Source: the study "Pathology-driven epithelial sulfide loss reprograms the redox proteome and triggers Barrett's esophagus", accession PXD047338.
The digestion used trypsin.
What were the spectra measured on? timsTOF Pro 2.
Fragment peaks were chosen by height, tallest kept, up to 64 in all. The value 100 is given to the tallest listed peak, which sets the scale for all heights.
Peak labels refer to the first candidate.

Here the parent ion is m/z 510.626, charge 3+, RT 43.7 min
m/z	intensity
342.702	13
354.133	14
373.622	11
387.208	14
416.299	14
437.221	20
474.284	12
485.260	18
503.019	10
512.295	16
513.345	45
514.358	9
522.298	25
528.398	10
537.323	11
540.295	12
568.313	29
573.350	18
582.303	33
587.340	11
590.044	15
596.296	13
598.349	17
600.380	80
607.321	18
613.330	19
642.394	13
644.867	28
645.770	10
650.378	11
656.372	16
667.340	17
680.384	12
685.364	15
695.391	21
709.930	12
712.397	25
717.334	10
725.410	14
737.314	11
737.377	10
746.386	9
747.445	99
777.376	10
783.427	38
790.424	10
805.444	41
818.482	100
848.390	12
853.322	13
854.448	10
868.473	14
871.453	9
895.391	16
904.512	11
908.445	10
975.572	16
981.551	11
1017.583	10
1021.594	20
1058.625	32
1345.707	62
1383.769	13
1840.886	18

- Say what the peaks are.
  y3 +LKR 416.299; y4 +P 513.345; y5 +S 600.380; y6 +F 747.445; y7 +A 818.482; b5 613.330; b6 +V 712.397; b7 +A 783.427; b5-NH3 596.296

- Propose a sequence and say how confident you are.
  LKEQNVAFSPLKR (99%)

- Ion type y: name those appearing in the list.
  y3, y4, y5, y6 and y7.